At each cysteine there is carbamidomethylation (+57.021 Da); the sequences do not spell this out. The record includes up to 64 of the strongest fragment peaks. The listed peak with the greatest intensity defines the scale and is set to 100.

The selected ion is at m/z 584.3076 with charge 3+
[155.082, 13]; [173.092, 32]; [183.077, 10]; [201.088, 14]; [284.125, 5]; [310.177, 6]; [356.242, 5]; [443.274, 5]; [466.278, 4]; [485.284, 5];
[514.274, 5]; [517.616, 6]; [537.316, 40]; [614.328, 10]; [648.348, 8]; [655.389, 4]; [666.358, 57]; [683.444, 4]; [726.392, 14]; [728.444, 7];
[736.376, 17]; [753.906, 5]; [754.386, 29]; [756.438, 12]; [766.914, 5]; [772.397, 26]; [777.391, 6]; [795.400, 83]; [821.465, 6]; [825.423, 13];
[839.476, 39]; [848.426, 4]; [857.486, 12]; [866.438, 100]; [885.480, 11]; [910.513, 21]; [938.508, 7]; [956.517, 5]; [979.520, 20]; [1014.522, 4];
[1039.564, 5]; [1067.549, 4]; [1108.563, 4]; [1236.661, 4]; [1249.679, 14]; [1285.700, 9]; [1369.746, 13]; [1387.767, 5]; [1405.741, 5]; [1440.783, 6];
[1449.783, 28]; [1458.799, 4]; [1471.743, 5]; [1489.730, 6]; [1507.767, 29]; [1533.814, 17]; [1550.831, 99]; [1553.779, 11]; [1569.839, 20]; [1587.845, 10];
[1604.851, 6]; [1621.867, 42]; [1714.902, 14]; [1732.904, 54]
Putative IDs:
1. EATGRKEIAEEARKY [secure, 99%]
Chemical formula: C74H123N23O26 | Precursor mass error: +0.0 ppm | Intensity explained: 67% | Taxon: Caenorhabditis elegans | Precursor neutral mass: 1749.901 Da | Residues the ladder does not order: G4-R5
Fragment assignments: a2 173.092, b2-H2O 183.077, b2 201.088, b3-H2O 284.125, y2 310.177, internal ARK 356.242, internal TGRK 443.274, y3 466.278, internal EARK 485.284, y13+++ 517.616, y4 537.316, y5-H2O 648.348, y5 666.358, b7-H2O 754.386, y13-H2O++ 766.914, b7 772.397, y6-H2O 777.391, y6 795.400, y7-H2O 848.426, a8 857.486, y7 866.438, b8 885.480, b9-H2O 938.508, b9 956.517, y8 979.520, b10-H2O 1067.549, y9 1108.563, y10 1236.661, y12 1449.783, y13-NH3 1533.814, y13 1550.831, b14 1569.839, y14-NH3 1604.851, y14 1621.867

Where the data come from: The sample material stems from Caenorhabditis elegans. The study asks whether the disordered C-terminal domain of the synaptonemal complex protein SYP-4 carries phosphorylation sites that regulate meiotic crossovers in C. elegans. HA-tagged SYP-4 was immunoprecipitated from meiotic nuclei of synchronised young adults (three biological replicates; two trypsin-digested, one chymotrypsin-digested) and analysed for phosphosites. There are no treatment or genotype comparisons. The sample: strain: syp-4::ha(ie29); gfp::cosa-1(meIs8); genotype: HA-tagged SYP-4, GFP-tagged COSA-1; material: meiotic nuclei from germline; time: young adult (48 hours after L1); medium: peptone-enriched nematode growth medium with E. coli OP50; treatment: bait: anti-HA antibody (SYP-4::HA); extract: anti-HA immunoprecipitation, in-gel digestion. For digestion, chymotrypsin was used.